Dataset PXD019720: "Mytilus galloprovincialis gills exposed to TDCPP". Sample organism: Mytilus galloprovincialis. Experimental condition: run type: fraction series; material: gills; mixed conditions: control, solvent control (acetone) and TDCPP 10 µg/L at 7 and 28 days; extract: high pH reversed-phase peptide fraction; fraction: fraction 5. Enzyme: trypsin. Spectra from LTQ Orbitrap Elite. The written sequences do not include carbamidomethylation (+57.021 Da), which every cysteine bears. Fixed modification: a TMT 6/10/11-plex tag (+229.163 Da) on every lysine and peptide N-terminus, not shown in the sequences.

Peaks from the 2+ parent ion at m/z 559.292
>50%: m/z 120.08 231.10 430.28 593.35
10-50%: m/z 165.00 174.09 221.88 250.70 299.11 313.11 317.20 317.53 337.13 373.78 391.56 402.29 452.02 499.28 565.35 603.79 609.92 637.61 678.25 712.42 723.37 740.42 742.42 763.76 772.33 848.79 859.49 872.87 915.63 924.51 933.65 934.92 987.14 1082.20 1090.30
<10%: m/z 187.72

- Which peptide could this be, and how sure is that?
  {"SLYFFPD": "probable"}

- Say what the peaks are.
  - 231.10: y(2)
- 317.20: b(1)
- 430.28: b(2)
- 593.35: b(3)
- 740.42: b(4)
- 402.29: a(2)
- 565.35: a(3)
- 712.42: a(4)
- 120.08: Imm-F